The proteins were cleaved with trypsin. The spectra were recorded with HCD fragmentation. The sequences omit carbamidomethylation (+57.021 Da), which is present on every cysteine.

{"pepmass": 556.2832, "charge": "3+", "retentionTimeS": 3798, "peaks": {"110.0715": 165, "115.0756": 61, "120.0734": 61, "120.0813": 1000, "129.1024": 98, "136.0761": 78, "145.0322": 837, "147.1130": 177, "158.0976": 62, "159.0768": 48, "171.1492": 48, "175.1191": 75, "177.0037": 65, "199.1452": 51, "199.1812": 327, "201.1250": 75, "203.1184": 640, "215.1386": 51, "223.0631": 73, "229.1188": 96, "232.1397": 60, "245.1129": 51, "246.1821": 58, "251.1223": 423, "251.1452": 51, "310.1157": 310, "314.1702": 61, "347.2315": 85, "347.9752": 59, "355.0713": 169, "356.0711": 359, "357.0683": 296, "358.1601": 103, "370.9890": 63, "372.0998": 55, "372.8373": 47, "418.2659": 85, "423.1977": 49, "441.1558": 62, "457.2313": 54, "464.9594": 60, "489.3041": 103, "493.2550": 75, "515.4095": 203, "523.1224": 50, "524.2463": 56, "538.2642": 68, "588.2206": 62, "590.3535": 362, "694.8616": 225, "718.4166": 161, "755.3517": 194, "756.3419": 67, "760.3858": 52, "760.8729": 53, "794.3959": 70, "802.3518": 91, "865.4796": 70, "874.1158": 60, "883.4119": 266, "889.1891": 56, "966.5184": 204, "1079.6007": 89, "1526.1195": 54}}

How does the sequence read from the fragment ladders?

Precursor: m/z 556.2832; charge: 3+; neutral mass: 1665.828 Da.

For the y series, read from the C-terminus and start from water plus a proton (19.018):
y1 147.1130: +128.0952 = K
y2 246.1821: +99.0691 = V
y3 347.2315: +101.0494 = T
y4 418.2659: +71.0344 = A
y5 489.3041: +71.0382 = A
y6 590.3535: +101.0494 = T
y7 718.4166: +128.0631 = Q
y8 865.4796: +147.0630 = F
y9 966.5184: +101.0388 = T
y10 1079.6007: +113.0823 = L/I
Step from the last y ion to MH+: 587.23 = an unread stretch

Reading from the N-terminal end, the b series starts at a proton (1.007):
b 588.2206: +587.2133 = an unread stretch
b 802.3518: +214.1312 = a gap consistent with L/I + T

What the steps support is [587.2133 Da]LTFQTAATVK; they leave the rest open. L is written for L/I.

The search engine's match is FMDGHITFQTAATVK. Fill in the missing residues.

The gap of 587.2133 is FMDGH, calculated 587.216.
The peptide's calculated mass is 1665.818 Da.

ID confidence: confident, 99%
Annotated peaks: immonium H at 110.0715 | immonium F at 120.0813 | y1-H2O at 129.1024 | y1 at 147.1130 | y4-NH3²⁺ at 201.1250 | y2 at 246.1821 | a2 at 251.1223 | internal DGH at 310.1157 | y3 at 347.2315 | y4 at 418.2659 | internal DGHI at 423.1977 | internal MDGH at 441.1558 | y5 at 489.3041 | b5 at 588.2206 | y6 at 590.3535 | y13²⁺ at 694.8616 | y7 at 718.4166 | y14²⁺ at 760.3858 | b14²⁺ at 760.8729 | b7 at 802.3518 | y8 at 865.4796 | y9 at 966.5184 | y10 at 1079.6007